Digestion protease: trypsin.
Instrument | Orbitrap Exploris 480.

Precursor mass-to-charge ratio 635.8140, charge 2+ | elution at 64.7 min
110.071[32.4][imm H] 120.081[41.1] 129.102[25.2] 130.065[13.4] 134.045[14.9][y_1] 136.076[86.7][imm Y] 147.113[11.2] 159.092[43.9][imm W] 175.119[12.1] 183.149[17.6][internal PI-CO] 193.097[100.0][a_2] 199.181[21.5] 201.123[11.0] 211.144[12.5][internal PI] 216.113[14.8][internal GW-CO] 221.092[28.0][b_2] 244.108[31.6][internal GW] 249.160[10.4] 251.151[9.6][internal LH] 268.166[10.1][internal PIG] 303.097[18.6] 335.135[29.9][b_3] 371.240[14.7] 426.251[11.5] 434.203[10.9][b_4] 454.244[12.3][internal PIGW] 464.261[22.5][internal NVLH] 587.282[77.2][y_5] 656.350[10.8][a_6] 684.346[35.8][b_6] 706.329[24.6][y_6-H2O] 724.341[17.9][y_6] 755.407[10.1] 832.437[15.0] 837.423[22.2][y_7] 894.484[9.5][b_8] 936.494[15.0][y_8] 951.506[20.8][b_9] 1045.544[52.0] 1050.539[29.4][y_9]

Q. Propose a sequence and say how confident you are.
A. GYNVLHPIGWD - 99%

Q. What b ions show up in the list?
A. b2, b3, b4, b6, b8 and b9.

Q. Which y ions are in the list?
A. y1, y5, y6, y7, y8 and y9.